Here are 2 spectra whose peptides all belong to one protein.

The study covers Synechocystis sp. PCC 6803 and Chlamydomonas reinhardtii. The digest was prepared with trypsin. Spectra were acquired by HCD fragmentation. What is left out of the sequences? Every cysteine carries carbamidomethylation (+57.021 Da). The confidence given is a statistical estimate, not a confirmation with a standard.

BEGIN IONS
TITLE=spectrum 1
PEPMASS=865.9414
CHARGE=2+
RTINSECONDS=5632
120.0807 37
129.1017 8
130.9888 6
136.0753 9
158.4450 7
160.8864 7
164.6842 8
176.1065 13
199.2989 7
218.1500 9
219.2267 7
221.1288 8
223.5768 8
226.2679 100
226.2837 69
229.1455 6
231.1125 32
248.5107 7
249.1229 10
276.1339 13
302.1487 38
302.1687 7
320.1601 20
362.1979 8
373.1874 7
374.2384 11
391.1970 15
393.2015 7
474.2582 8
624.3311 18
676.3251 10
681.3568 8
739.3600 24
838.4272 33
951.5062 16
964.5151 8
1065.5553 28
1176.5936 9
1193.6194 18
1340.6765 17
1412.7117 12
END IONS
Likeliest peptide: FTAAFQNIVDSYGVAK
Confidence: secure
Peak annotations: 120.0807 Imm-F | 129.1017 y1-H2O+ | 136.0753 Imm-Y | 218.1500 y2+ | 221.1288 a2+ | 231.1125 b2-H2O+ | 249.1229 b2+ | 276.1339 int FQ | 302.1487 b3-H2O+ | 320.1601 b3+ | 373.1874 b4-H2O+ | 374.2384 y4+ | 391.1970 b4+ | 624.3311 y6+ | 739.3600 y7+ | 838.4272 y8+ | 951.5062 y9+ | 1065.5553 y10+ | 1176.5936 y11-NH3+ | 1193.6194 y11+ | 1340.6765 y12+

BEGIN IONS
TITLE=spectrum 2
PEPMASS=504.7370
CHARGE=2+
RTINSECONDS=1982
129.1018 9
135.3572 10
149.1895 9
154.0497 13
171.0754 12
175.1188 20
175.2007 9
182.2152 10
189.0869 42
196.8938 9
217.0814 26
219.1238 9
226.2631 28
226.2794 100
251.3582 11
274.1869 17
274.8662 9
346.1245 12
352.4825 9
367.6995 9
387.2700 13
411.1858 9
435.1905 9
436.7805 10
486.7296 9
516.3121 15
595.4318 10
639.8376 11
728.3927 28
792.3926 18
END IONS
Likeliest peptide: SEEM(ox)ELVR
Confidence: secure
Peak annotations: 175.1188 y1+ | 189.0869 a2+ | 217.0814 b2+ | 274.1869 y2+ | 346.1245 b3+ | 387.2700 y3+ | 516.3121 y4+ | 728.3927 y6-CH4SO+ | 792.3926 y6+

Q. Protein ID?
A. V-type proton ATPase subunit a (CHLRE_09g402500v5, A8J1K0, Chlamydomonas reinhardtii).

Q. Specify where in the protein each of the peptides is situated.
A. SEEMELVR (17-24), FTAAFQNIVDSYGVAK (381-396).

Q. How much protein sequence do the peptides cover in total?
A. Covered: 24 of 862 residues = 3%.